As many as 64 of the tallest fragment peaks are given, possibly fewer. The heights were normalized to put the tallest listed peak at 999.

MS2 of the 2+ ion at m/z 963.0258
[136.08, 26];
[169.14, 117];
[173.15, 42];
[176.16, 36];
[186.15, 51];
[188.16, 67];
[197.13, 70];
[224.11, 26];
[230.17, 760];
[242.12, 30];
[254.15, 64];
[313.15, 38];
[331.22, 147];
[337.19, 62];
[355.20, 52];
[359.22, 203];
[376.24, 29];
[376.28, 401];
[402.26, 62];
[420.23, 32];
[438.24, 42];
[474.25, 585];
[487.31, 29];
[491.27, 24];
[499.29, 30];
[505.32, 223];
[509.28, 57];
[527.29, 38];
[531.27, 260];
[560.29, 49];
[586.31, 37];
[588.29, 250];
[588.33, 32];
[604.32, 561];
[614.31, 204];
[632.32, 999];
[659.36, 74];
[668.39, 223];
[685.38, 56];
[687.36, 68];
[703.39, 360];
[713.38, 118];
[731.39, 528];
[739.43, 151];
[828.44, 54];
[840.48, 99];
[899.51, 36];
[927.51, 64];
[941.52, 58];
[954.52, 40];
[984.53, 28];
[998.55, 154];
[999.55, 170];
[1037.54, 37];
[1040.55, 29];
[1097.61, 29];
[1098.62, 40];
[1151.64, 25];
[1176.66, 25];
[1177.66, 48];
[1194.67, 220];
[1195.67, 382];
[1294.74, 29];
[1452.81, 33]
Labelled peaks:
- y1, 376.28
- y2, 505.32
- y3, 668.39
- y4, 739.43
- y5, 840.48
- y6, 941.52
- y7, 998.55
- y8, 1097.61
- y9, 1194.67
- b1, 359.22
- b2, 474.25
- b3, 531.27
- b4, 632.32
- b5, 731.39
- b6, 828.44
- b7, 927.51
- b8, 984.53
- y2-H2O, 487.31
- y7-NH3²⁺, 491.27
- y9-H2O, 1176.66
- b4-H2O, 614.31
- b5-H2O, 713.38
- a1, 331.22
- a4, 604.32
- a5, 703.39
- a7, 899.51
- p-NH3²⁺, 954.52
- int(VP-CO), 169.14
- int(VP), 197.13
- int(PVG), 254.15
- int(GTVP), 355.20
- int(PVGTTA), 527.29
- Imm-Y, 136.08
- intact tag, 230.17
- y7 M+1, 999.55
Assignment: [TMT6plex]-EDGTVPVGTTAYEK[TMT6plex]
Estimated probability: 0.99
Chemical formula: C79[13C]8H139N17[15N]2O29
Monoisotopic mass: 1924.0195 Da
Precursor error: +9.1 ppm
Share of listed intensity explained: 80%
Cleavages seen: 13 of 13
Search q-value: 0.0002
Precursor neutral mass: 1924.037 Da
Order taken from the database: none

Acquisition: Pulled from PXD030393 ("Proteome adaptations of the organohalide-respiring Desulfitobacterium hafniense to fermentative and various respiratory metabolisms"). The sample comes from Desulfitobacterium hafniense DCB-2. Sample details: strain: DCB-2; material: cells; extract: OFF-Gel peptide fraction; fraction: 01. The digest was prepared with trypsin. Mass spectrometer: Orbitrap Fusion Lumos. Fragmentation method: HCD.